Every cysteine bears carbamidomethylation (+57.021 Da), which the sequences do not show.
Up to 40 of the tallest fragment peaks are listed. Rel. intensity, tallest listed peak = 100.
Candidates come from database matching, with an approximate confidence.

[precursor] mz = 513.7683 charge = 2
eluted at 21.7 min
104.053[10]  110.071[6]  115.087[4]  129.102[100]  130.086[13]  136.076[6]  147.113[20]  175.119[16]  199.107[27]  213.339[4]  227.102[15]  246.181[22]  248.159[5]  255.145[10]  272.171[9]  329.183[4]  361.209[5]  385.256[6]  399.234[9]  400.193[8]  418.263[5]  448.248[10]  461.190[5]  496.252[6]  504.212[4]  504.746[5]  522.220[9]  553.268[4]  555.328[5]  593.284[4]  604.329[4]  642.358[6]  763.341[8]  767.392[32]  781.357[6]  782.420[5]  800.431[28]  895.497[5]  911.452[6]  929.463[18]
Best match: MKYDKDVK
Conf.: 99%
Mods: none
Molecular formula: C45H75N11O14S
Error: +0.5 ppm
Explained intensity: 53%
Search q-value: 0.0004
Protein: Translocation protein SEC62 (Sec62, Q8BU14)
Order not fixed by the main ion series: D4-K5
Labelled peaks: 129.10 [y1-H2O], 767.39 [y6], 246.18 [y2], 147.11 [y1], 130.09 [y1-NH3], 104.05 [immonium M], 448.25 [y7^2], 522.22 [int YDKD], 763.34 [b6-H2O], 781.36 [b6], 136.08 [immonium Y], 361.21 [y3], 895.50 [y7], 604.33 [y5]

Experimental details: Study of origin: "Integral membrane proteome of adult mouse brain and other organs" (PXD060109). The sample derives from Mus musculus. Sample conditions: genotype: wild type; material: kidney; extract: integral membrane fraction (carbonate-extracted); time: adult. Proteolysis: trypsin.